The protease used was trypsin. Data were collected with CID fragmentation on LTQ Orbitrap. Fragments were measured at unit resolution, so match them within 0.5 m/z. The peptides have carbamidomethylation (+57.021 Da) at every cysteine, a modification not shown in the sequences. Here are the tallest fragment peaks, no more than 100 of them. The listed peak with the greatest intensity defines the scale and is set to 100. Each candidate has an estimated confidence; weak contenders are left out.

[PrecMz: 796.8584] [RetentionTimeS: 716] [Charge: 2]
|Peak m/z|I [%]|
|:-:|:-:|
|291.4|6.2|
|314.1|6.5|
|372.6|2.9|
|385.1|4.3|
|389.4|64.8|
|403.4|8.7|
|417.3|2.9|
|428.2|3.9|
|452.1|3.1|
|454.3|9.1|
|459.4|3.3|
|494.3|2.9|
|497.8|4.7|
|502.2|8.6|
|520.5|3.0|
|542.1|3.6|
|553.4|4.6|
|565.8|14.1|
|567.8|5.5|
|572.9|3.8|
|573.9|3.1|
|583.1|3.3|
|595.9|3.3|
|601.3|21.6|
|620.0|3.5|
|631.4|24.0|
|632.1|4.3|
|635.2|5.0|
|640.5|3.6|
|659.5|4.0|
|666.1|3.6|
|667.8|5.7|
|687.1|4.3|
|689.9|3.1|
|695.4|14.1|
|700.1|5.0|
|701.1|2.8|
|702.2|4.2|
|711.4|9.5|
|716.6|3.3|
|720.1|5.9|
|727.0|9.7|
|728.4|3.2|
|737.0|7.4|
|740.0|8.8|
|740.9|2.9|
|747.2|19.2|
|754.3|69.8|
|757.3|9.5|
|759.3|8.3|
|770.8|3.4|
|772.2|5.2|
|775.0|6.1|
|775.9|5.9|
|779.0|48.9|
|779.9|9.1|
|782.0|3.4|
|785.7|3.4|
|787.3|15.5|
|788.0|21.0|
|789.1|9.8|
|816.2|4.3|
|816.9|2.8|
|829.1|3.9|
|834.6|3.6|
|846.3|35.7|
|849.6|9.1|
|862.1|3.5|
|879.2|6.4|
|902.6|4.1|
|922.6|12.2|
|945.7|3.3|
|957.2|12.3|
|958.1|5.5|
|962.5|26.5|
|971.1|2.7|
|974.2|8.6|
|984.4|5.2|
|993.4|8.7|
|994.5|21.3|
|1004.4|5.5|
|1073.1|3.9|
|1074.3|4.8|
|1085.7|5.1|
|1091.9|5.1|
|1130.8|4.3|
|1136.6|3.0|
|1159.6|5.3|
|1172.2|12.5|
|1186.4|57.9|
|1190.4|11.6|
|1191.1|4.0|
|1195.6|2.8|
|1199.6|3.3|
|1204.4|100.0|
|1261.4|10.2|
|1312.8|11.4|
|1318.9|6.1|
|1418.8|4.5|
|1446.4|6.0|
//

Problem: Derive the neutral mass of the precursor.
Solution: 1591.702 Da, the result of (m/z minus 1.00728) times 2.

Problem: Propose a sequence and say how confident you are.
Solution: DSEASEQSQEINQK, probability 0.99

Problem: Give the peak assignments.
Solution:
y3: 389.4
y4: 502.2
y6: 759.3
y7: 846.3
y8: 974.2
y10: 1190.4
y11: 1261.4
b7: 747.2
b9: 962.5
b11: 1204.4
b13: 1446.4
b3-H2O: 314.1
b4-H2O: 385.1
b6-H2O: 601.3
b8-H2O: 816.2
b10-NH3: 1074.3
b11-H2O: 1186.4
y5 or y11²⁺: 631.4
prec-H2O²⁺: 788.0

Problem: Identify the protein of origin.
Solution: ATP-dependent helicase/nuclease subunit A (addA, A0A1F2PGV6, Acetobacterium wieringae), residues 153 to 166.